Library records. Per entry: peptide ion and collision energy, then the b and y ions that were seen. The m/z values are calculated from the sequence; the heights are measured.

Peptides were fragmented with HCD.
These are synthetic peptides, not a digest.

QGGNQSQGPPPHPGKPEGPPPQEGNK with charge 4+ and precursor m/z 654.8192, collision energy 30
147.113 <19%> (y1+) / 186.087 <7%> (b2+) / 318.177 <21%> (y3+) / 357.152 <13%> (b4+) / 385.196 <10%> (y7++) /
433.722 <17%> (y8++) / 523.599 <18%> (y15+++) / 526.754 <20%> (y10++) / 555.950 <17%> (y16+++) / 575.278 <31%> (y5+) /
575.280 <31%> (y11++) / 588.301 <80%> (y17+++) / 593.273 <15%> (b12++) / 620.651 <10%> (y18+++) / 639.659 <18%> (y19+++) /
641.800 <36%> (b13++) / 648.982 <28%> (b20+++) / 667.839 <56%> (y13++) / 672.331 <21%> (y6+) / 711.355 <11%> (y21+++) /
716.365 <68%> (y14++) / 769.384 <36%> (y7+) / 784.894 <53%> (y15++) / 792.056 <16%> (y23+++) / 830.070 <12%> (y25+++) /
833.421 <100%> (y16++) / 854.375 <38%> (b9+) / 875.916 <12%> (b18++) / 881.947 <93%> (y17++) / 924.443 <14%> (b19++) /
1052.501 <15%> (y10+)

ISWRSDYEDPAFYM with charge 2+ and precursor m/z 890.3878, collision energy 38
150.058 <7%> (y1+) / 201.123 <2%> (b2+) / 313.122 <26%> (y2+) / 543.304 <5%> (b4+) / 576.751 <4%> (b9++) /
630.336 <1%> (b5+) / 745.363 <21%> (b6+) / 908.426 <5%> (b7+) / 1037.469 <13%> (b8+) / 1152.496 <100%> (b9+) /
1249.548 <1%> (b10+) / 1320.585 <18%> (b11+) / 1467.654 <5%> (b12+)

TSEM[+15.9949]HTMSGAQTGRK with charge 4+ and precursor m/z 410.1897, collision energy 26
147.113 <12%> (y1+) / 189.087 <45%> (b2+) / 295.174 <9%> (y5++) / 330.693 <10%> (y6++) / 360.235 <36%> (y3+) /
402.720 <23%> (y8++) / 440.876 <30%> (y12+++) / 461.283 <86%> (y4+) / 468.240 <11%> (y9++) / 483.891 <37%> (y13+++) /
512.901 <100%> (y14+++) / 518.764 <20%> (y10++) / 587.293 <20%> (y11++) / 589.342 <45%> (y5+) / 660.811 <7%> (y12++)

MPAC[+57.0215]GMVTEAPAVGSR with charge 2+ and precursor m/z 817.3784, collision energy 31
175.119 <5%> (y1+) / 229.101 <11%> (b2+) / 262.151 <1%> (y2+) / 300.138 <34%> (b3+) / 319.172 <16%> (y3+) /
418.241 <5%> (y4+) / 460.168 <13%> (b4+) / 489.278 <2%> (y5+) / 517.190 <25%> (b5+) / 586.331 <46%> (y6+) /
648.230 <15%> (b6+) / 657.368 <40%> (y7+) / 747.299 <10%> (b7+) / 751.858 <40%> (y15++) / 786.410 <27%> (y8+) /
887.458 <100%> (y9+) / 977.389 <2%> (b9+) / 986.527 <65%> (y10+) / 1048.426 <4%> (b10+) / 1117.567 <20%> (y11+) /
1174.589 <56%> (y12+) / 1334.619 <33%> (y13+) / 1405.656 <24%> (y14+) / 1502.709 <2%> (y15+)

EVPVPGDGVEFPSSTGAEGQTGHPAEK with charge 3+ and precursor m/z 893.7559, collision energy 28
147.113 <5%> (y1+) / 229.118 <17%> (b2+) / 326.171 <19%> (b3+) / 425.239 <8%> (b4+) / 444.245 <27%> (y4+) /
462.730 <4%> (y9++) / 527.252 <3%> (y10++) / 581.304 <3%> (y5+) / 591.281 <3%> (y12++) / 638.326 <7%> (y6+) /
739.373 <7%> (y7+) / 751.362 <3%> (b8+) / 777.363 <21%> (y16++) / 850.430 <5%> (b9+) / 850.897 <7%> (y17++) /
915.419 <9%> (y18++) / 924.453 <9%> (y9+) / 993.464 <8%> (y20++) / 1050.977 <4%> (y21++) / 1053.496 <5%> (y10+) /
1079.488 <4%> (y22++) / 1118.511 <4%> (b23++) / 1128.014 <100%> (y23++) / 1181.555 <5%> (y12+) / 1226.075 <11%> (y25++) /
1553.719 <11%> (y16+)

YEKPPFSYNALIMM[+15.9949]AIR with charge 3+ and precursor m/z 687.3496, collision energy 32
175.119 <28%> (y1+) / 288.203 <9%> (y2+) / 293.113 <25%> (b2+) / 319.162 <10%> (y5++) / 359.240 <15%> (y3+) /
375.704 <8%> (y6++) / 381.695 <1%> (b6++) / 421.208 <5%> (b3+) / 506.276 <28%> (y4+) / 506.742 <2%> (b8++) /
518.261 <4%> (b4+) / 563.764 <12%> (b9++) / 599.282 <14%> (b10++) / 615.314 <1%> (b5+) / 637.316 <100%> (y5+) /
655.824 <2%> (b11++) / 750.400 <92%> (y6+) / 762.382 <6%> (b6+) / 771.894 <1%> (y13++) / 820.420 <12%> (y14++) /
849.414 <14%> (b7+) / 863.484 <39%> (y7+) / 884.468 <5%> (y15++) / 934.521 <17%> (y8+) / 1012.477 <11%> (b8+) /
1048.564 <9%> (y9+) / 1126.520 <4%> (b9+) / 1197.557 <16%> (b10+) / 1310.642 <6%> (b11+) / 1542.781 <1%> (y13+)

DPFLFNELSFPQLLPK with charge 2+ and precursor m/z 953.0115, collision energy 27
213.087 <32%> (b2+) / 244.166 <81%> (y2+) / 357.250 <21%> (y3+) / 360.155 <100%> (b3+) / 473.239 <40%> (b4+) /
620.308 <27%> (b5+) / 695.445 <38%> (y6+) / 929.545 <38%> (y8+) / 1042.630 <22%> (y9+) / 1285.715 <57%> (y11+) /
1432.783 <47%> (y12+)

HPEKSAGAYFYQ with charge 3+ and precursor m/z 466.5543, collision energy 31
147.076 <100%> (y1+) / 235.119 <20%> (b2+) / 310.140 <12%> (y2+) / 389.696 <10%> (b8++) / 471.227 <23%> (b9++) /
544.762 <14%> (b10++) / 650.326 <3%> (b6+) / 778.384 <10%> (b8+) / 941.448 <12%> (b9+) / 1088.516 <11%> (b10+)

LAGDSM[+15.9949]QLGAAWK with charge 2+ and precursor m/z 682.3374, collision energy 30
147.113 <35%> (y1+) / 185.128 <66%> (b2+) / 242.150 <18%> (b3+) / 333.192 <55%> (y2+) / 357.177 <16%> (b4+) /
404.229 <41%> (y3+) / 444.209 <4%> (b5+) / 460.737 <7%> (y8++) / 475.266 <21%> (y4+) / 504.253 <16%> (y9++) /
532.288 <100%> (y5+) / 561.766 <4%> (y10++) / 590.277 <12%> (y11++) / 591.244 <5%> (b6+) / 625.795 <25%> (y12++) /
645.372 <54%> (y6+) / 719.303 <12%> (b7+) / 773.430 <43%> (y7+) / 832.387 <4%> (b8+) / 889.408 <1%> (b9+) /
920.466 <21%> (y8+) / 960.445 <5%> (b10+) / 1007.498 <38%> (y9+) / 1031.483 <7%> (b11+) / 1122.525 <12%> (y10+) /
1179.546 <67%> (y11+) / 1217.562 <1%> (b12+) / 1250.583 <19%> (y12+)

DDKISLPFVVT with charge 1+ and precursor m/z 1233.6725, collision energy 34
219.134 <4%> (y2+) / 231.061 <4%> (b2+) / 318.202 <5%> (y3+) / 359.156 <47%> (b3+) / 465.271 <2%> (y4+) /
472.240 <85%> (b4+) / 559.272 <100%> (b5+) / 562.324 <68%> (y5+) / 672.356 <66%> (b6+) / 675.408 <11%> (y6+) /
769.409 <4%> (b7+) / 916.477 <6%> (b8+) / 1003.619 <2%> (y9+) / 1015.546 <13%> (b9+) / 1114.614 <7%> (b10+)

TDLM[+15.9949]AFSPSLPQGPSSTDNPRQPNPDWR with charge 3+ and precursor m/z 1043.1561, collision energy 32
175.119 <7%> (y1+) / 217.082 <7%> (b2+) / 330.166 <18%> (b3+) / 361.198 <100%> (y2+) / 477.201 <16%> (b4+) /
548.238 <13%> (b5+) / 573.278 <3%> (y4+) / 583.297 <2%> (y9++) / 640.318 <9%> (y10++) / 695.307 <5%> (b6+) /
748.355 <1%> (y12++) / 782.339 <5%> (b7+) / 784.374 <6%> (y6+) / 883.914 <7%> (y15++) / 912.425 <12%> (y16++) /
912.432 <12%> (y7+) / 1024.980 <60%> (y18++) / 1079.508 <2%> (b10+) / 1081.522 <4%> (y19++) / 1125.038 <5%> (y20++) /
1165.586 <9%> (y9+) / 1173.565 <62%> (y21++) / 1217.081 <45%> (y22++) / 1279.629 <11%> (y10+) / 1290.615 <20%> (y23++) /
1304.619 <2%> (b12+) / 1326.134 <16%> (y24++) / 1326.622 <23%> (b25++) / 1399.651 <2%> (y25++)

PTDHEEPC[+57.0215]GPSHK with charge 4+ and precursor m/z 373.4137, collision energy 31
142.589 <1%> (y2++) / 147.113 <12%> (y1+) / 199.108 <3%> (b2+) / 226.100 <14%> (b4++) / 234.632 <15%> (y4++) /
261.459 <1%> (y7+++) / 263.143 <8%> (y5++) / 284.172 <30%> (y2+) / 290.622 <28%> (b5++) / 314.135 <6%> (b3+) /
343.158 <3%> (y6++) / 355.143 <100%> (b6++) / 371.204 <32%> (y3+) / 391.684 <16%> (y7++) / 393.173 <1%> (y10+++) /
403.669 <33%> (b7++) / 451.194 <18%> (b4+) / 468.257 <34%> (y4+) / 483.685 <1%> (b8++) / 525.278 <49%> (y5+) /
580.236 <16%> (b5+) / 589.256 <1%> (y10++) / 685.309 <14%> (y6+) / 709.279 <59%> (b6+) / 782.361 <6%> (y7+) /
806.332 <2%> (b7+) / 1023.384 <1%> (b9+)

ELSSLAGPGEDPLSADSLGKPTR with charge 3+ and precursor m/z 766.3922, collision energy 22
175.119 <1%> (y1+) / 243.134 <5%> (b2+) / 330.166 <3%> (b3+) / 373.219 <2%> (y3+) / 417.198 <4%> (b4+) /
530.282 <9%> (b5+) / 601.319 <11%> (b6+) / 621.346 <3%> (y12++) / 658.341 <6%> (b7+) / 678.859 <3%> (y13++) /
743.381 <3%> (y14++) / 755.393 <1%> (b8+) / 771.892 <3%> (y15++) / 820.418 <52%> (y16++) / 848.929 <100%> (y17++) /
884.447 <69%> (y18++) / 940.989 <9%> (y19++) / 984.505 <6%> (y20++) / 1028.021 <12%> (y21++) / 1062.029 <2%> (b22++) /
1241.685 <2%> (y12+)